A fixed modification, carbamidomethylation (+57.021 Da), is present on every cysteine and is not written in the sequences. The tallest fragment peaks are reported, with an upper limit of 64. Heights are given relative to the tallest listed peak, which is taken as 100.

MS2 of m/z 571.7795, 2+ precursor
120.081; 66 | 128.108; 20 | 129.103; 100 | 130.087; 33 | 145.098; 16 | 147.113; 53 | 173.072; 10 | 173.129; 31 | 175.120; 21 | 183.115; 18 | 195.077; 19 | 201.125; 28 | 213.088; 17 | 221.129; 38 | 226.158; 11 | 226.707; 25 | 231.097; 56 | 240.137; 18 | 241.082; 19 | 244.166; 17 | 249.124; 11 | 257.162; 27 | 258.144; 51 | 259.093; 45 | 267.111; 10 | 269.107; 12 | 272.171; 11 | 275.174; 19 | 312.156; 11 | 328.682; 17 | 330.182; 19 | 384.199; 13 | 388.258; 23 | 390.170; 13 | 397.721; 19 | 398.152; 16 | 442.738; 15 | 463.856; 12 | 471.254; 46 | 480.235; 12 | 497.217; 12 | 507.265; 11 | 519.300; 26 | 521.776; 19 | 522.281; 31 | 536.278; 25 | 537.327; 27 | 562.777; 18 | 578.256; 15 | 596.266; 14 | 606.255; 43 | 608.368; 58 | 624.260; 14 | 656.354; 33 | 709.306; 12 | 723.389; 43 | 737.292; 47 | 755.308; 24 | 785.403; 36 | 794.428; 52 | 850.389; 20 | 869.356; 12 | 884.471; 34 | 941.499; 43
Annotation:
129.10  y1-H2O
231.10  a2
147.11  y1
258.14  y2-NH3
737.29  b6-H2O
259.09  b2
606.26  b5-H2O
785.40  y6
884.47  y7
656.35  y5
130.09  y1-NH3
257.16  y2-H2O
519.30  y4
755.31  b6
388.26  y3
850.39  b7-H2O
275.17  y2
241.08  b2-H2O
562.78  parent-H2O^2
328.68  y5^2
398.15  int(EHM)
442.74  y7^2
596.27  a5
624.26  b5
384.20  y6-H2O^2
497.22  int(VEHM)
507.27  y8^2
Proposed peptide: EEVEHMIQK [0.99]
Mods: none | Calculated monoisotopic mass: 1141.5438 Da | Error: +0.6 ppm | Bonds covered: 8 of 8 | From protein: Zinc finger protein 346 (ZNF346, Q9UL40) | Protein positions: 57-65 | Organism: Homo sapiens | Residues the ladder does not order: none

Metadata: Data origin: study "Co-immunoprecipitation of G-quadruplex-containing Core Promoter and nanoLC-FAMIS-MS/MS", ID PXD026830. The sample originates from Homo sapiens. Recorded for this sample: strain: HEK293T; material: nuclear extract; extract: pull-down with biotinylated G4-containing core promoter DNA; treatment: vehicle (DMSO). Cleaved with trypsin. Acquisition: HCD on Orbitrap Exploris 480.